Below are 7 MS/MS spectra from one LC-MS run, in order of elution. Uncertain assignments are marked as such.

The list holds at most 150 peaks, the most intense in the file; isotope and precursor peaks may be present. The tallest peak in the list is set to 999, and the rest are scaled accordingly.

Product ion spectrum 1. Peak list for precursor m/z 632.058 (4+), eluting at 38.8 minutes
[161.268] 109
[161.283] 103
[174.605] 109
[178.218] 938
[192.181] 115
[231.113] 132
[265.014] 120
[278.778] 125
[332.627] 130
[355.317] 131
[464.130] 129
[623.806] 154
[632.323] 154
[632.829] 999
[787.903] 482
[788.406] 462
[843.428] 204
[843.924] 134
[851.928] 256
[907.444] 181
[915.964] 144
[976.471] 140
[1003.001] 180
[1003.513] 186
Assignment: QFSSASSQQGQEEKEEDLKK(+114.04)K
P(correct): 0.20
Competing matches: QFSSASSQQGQEEKEEDLK(+114.04)KK - 0.20; QFSSASSQQGQEEK(+114.04)EEDLKKK - 0.10; QFSSASSQQGQEEKEEDLKKK(+114.04) - 0.05
The peaks do not settle the modification site.
Measured neutral mass: 2524.203 Da
Peak identities under the best match:
mz,ion
787.903,y(12)^2
788.406,y(12)^2 13C
851.928,y(13)^2
843.428,y(13)-17^2
907.444,y(14)-17^2
1003.001,y(16)^2
915.964,y(14)^2
843.924,y(13)-17^2 13C

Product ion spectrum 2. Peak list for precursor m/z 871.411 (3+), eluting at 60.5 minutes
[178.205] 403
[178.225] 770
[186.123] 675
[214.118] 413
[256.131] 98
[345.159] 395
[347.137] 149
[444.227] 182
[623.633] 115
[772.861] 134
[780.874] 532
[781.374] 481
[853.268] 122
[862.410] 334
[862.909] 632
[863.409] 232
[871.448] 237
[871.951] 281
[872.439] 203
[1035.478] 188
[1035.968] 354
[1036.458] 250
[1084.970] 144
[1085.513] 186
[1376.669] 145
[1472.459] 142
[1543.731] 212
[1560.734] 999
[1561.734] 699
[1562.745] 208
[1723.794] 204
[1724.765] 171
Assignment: NVMVVSC(+57.02)VYPSSEK(+114.04)NNSNSLNR
P(correct): 0.90
Elemental formula: C106H174N34O39S2
Intensity explained: 65%
Protein: Serine/threonine-protein phosphatase 4 regulatory subunit 2 (PPP4R2, Q9NY27)
Protein's organism: Homo sapiens
Measured neutral mass: 2611.211 Da
Peak identities:
mz,ion
1560.734,y(13)
1561.734,y(13) 13C
186.123,a(2)
862.909,y(14)^2 13C
780.874,y(13)^2
781.374,y(13)^2 13C
214.118,b(2)
345.159,b(3)
862.410,y(14)^2
863.409,y(14)^2 13C2
1543.731,y(13)-17
1562.745,y(13) 13C2
1723.794,y(14)
1035.478,y(17)^2
444.227,b(4)
347.137,VSC(+57.02) internal
1376.669,y(11)

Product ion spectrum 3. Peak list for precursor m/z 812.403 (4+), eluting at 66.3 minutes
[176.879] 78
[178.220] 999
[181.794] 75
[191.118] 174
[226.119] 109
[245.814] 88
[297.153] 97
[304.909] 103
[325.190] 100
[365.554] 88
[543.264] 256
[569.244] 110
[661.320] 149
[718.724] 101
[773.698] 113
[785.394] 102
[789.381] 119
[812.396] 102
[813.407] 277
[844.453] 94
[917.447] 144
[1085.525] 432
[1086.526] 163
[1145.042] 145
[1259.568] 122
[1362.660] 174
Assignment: AFTGEGQK(+114.04)LGSTAPQVLSTSSPAQQAENEAK
P(correct): 0.60
Measured neutral mass: 3245.583 Da
Peak identities:
mz,ion
1085.525,y(10)
543.264,y(10)^2
1362.660,b(13)
191.118,a(2)
1086.526,y(10) 13C
661.320,y(6)
917.447,y(8)
1259.568,y(12)
789.381,y(7)
226.119,PQ internal
785.394,b(15)-18^2
325.190,PQV internal

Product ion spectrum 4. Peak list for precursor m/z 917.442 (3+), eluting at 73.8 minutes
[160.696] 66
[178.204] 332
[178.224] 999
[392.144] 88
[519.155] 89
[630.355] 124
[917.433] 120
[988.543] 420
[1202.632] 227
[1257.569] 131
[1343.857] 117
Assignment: YC(+57.02)K(+114.04)YAGSALQYEDVSTAVQNLQK
P(correct): 0.60
Measured neutral mass: 2749.304 Da
Peak identities:
mz,ion
988.543,y(9)
1202.632,y(11)
630.355,y(5)

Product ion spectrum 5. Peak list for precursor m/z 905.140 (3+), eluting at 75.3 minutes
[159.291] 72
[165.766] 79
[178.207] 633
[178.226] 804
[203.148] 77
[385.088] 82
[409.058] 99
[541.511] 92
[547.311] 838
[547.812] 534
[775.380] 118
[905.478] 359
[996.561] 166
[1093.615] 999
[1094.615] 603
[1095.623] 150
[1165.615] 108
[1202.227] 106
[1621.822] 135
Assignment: K(+114.04)NVSINTVTYEWAPPVQNQALAR
P(correct): 0.60
Measured neutral mass: 2712.398 Da
Peak identities:
mz,ion
1093.615,y(10)
547.311,y(10)^2
1094.615,y(10) 13C
547.812,y(10)^2 13C
996.561,y(9)
1095.623,y(10) 13C2
775.380,b(12)^2

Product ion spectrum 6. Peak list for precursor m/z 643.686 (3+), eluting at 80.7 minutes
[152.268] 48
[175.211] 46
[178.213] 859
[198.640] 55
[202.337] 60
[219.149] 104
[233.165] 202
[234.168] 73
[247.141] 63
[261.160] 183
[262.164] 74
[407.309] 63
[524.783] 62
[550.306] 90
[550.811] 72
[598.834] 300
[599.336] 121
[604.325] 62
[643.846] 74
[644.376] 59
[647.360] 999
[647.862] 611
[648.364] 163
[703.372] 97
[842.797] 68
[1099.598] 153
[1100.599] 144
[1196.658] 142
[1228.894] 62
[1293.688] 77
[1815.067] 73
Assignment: IFVFEPPPGVK(+114.04)ANMLR
P(correct): 0.90
Elemental formula: C90H141N23O22S
Intensity explained: 66%
Protein: Cytoplasmic dynein 1 heavy chain 1 (DYNC1H1, Q14204)
Protein's organism: Homo sapiens
Measured neutral mass: 1928.036 Da
Peak identities:
mz,ion
647.360,y(11)^2
647.862,y(11)^2 13C
598.834,y(10)^2
233.165,a(2)
261.160,b(2)
648.364,y(11)^2 13C2
1099.598,y(9)
1100.599,y(9) 13C
1196.658,y(10)
599.336,y(10)^2 13C
703.372,y(12)-17^2
550.306,y(9)^2
262.164,b(2) 13C
234.168,a(2) 13C
550.811,y(9)^2 13C
604.325,y(5)

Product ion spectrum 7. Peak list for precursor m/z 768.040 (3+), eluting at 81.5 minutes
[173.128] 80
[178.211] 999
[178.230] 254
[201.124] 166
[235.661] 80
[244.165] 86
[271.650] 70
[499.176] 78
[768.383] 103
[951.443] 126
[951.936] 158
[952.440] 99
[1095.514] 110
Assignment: ISLSPFSTTDSAYEWK(+114.04)MPK
P(correct): 0.60
Measured neutral mass: 2301.098 Da
Peak identities:
mz,ion
201.124,b(2)
951.443,y(15)^2
1095.514,y(7)
244.165,y(2)
173.128,a(2)

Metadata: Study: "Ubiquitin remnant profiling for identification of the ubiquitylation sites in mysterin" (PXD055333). Organism(s): Homo sapiens. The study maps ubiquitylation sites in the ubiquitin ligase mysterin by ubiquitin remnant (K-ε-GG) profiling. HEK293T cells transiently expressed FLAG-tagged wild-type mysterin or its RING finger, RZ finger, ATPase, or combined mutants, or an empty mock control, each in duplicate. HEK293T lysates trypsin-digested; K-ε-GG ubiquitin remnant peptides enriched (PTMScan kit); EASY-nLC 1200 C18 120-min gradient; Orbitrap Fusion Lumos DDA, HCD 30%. Sample conditions: strain: HEK293T; material: cells; extract: K-ε-GG ubiquitin remnant peptide enrichment. Digestion protease: trypsin. Peptides were fragmented with HCD and the spectra were recorded on Orbitrap Fusion Lumos.